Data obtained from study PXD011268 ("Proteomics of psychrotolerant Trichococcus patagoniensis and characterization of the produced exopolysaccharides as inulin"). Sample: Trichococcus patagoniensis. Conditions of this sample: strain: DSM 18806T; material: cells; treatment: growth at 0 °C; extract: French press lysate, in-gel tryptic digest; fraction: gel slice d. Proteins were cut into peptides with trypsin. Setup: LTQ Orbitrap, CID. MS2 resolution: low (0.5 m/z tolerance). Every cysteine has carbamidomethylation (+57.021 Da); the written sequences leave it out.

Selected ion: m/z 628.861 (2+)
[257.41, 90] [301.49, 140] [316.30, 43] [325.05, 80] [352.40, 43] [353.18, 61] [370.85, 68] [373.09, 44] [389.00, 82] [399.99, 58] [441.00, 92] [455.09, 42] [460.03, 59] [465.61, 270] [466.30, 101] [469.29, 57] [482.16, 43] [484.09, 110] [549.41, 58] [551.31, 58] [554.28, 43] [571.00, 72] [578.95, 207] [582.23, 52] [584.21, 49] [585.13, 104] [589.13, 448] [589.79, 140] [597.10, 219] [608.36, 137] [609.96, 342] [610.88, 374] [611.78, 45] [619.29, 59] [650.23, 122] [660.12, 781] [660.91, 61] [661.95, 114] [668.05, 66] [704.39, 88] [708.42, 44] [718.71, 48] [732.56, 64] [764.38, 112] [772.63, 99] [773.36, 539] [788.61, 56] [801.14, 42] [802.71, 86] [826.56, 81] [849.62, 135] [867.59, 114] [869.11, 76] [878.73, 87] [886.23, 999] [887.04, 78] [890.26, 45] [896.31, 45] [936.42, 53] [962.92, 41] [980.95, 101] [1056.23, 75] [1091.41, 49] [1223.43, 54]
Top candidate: EAGILLAEALEK 0.99
Elemental formula: C56H97N13O19 | Theoretical neutral mass: 1255.7024 Da | Bonds covered: 6 of 11 | From protein: Putative phosphoribosyltransferase (C8U37_1052, A0A2T5IMQ7)
Annotation: 389.00: y3; 460.03: y4; 589.13: y5; 660.12: y6; 773.36: y7; 886.23: y8; 484.09: b5; 597.10: b6; 668.05: b7; 353.18: b4-18; 650.23: b7-18; 887.04: y8 isotope